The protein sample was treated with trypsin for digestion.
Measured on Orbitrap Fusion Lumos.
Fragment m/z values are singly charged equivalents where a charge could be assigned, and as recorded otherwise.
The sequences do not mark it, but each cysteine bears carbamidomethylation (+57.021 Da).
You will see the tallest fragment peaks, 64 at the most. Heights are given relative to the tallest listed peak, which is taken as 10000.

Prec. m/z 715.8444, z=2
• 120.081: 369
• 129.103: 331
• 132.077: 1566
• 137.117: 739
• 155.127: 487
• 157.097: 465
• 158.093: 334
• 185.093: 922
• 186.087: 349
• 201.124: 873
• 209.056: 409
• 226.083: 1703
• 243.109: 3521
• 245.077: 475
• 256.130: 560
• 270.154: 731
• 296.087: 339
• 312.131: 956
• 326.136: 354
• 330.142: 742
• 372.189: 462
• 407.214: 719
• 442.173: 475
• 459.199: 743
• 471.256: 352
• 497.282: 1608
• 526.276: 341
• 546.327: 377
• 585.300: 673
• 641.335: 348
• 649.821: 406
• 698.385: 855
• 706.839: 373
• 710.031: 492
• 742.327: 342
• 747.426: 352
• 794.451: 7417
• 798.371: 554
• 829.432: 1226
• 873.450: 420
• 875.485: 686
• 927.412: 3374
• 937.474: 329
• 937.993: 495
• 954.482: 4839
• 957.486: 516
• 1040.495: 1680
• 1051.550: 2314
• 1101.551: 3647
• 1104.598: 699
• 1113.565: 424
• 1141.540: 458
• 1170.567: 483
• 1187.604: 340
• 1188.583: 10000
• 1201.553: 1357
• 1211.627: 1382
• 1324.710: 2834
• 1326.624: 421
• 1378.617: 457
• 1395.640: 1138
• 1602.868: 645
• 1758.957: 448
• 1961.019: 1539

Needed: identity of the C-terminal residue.
K = lysine.

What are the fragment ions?
y1 (155.127) | y2 (270.154) | y4 (497.282) | y7 (794.451) | y8 (954.482) | y9 (1101.551) | y10 (1188.583) | b2 (243.109) | b3 (330.142) | y1-H2O (137.117) | y10-H2O (1170.567) | y11-H2O++ (649.821) | b2-NH3 (226.083) | b3-H2O (312.131) | b4-H2O (459.199) | p-H2O++ (706.839) | internal-TV (201.124) | imm. F (120.081)

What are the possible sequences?
NQSFCPTVNLDK(+8) [0.99]

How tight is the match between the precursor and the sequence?
The calculated value is m/z 715.8448, and the resulting error is -0.6 ppm.